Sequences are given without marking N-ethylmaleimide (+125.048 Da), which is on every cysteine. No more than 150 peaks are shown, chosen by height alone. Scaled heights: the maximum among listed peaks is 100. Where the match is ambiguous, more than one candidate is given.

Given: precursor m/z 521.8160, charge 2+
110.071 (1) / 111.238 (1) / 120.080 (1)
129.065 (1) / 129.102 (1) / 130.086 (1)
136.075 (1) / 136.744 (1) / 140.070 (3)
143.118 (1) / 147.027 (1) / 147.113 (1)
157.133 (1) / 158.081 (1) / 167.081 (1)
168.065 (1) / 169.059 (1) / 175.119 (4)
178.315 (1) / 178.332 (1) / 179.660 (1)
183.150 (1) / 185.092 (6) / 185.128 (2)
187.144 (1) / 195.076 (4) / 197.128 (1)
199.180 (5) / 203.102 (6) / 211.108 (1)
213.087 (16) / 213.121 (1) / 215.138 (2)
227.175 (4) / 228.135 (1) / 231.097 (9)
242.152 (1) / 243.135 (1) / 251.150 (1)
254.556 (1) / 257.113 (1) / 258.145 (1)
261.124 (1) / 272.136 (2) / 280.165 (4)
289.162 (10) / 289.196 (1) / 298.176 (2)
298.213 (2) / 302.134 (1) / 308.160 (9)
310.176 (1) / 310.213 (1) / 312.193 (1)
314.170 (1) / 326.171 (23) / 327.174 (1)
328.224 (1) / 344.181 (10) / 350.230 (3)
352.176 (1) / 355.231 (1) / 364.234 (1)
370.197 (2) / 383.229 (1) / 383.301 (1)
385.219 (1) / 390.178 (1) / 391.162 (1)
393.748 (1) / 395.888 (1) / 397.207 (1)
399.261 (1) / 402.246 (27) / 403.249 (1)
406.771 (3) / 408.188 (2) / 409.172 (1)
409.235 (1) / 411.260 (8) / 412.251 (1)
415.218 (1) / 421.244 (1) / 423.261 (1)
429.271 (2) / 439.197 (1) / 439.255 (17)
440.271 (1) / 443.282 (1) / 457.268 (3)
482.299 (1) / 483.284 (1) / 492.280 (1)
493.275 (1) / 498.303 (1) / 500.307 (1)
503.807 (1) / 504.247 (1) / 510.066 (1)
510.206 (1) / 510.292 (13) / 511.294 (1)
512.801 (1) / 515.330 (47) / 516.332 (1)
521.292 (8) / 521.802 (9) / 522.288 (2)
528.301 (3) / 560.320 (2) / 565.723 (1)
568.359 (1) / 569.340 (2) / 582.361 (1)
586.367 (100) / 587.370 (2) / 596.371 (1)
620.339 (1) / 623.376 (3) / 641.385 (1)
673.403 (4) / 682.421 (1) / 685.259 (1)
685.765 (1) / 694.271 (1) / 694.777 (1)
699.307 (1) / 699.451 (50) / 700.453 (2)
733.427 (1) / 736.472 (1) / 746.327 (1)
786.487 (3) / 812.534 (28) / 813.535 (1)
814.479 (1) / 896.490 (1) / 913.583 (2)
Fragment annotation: 157.133 LA-CO internal, 175.119 y1, 185.128 LA internal, 187.144 TL-CO internal, 197.128 TL-H2O internal, 199.180 LL-CO internal, 203.102 a2, 213.087 b2-H2O, 215.138 TL internal, 227.175 LL internal, 228.135 LN internal, 231.097 b2, 272.136 y2-NH3, 289.162 y2, 298.213 LLA internal, 310.213 TLL-H2O internal, 326.171 b3-H2O, 327.174 b3-H2O iso1, 328.224 TLL internal, 344.181 b3, 350.230 y6++, 385.219 y3-NH3, 399.261 TLLA internal, 402.246 y3, 403.249 y3 iso1, 406.771 y7++, 429.271 a4, 439.255 b4-H2O, 457.268 b4, 498.303 y4-NH3, 500.307 a5, 510.292 b5-H2O, 511.294 b5-H2O iso1, 515.330 y4, 516.332 y4 iso1, 528.301 b5, 569.340 y5-NH3, 586.367 y5, 587.370 y5 iso1, 623.376 b6-H2O, 641.385 b6, 682.421 y6-NH3, 699.451 y6, 700.453 y6 iso1, 812.534 y7, 813.535 y7 iso1, 913.583 y8
Candidates:
1) ETLLALLNR [near certain, 99%]
Calculated monoisotopic mass: 1041.6182 Da
Precursor error: -0.8 ppm
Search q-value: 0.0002
Residues the ladder does not order: none

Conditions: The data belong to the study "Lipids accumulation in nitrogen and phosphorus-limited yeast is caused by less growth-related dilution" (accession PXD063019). The study covers Yarrowia lipolytica and Rhodotorula toruloides. The sample: strain: IFO0880; material: cells; method: label-free data-dependent acquisition, Orbitrap Fusion Lumos. Protease for the digest: trypsin. Fragment ions were generated by HCD.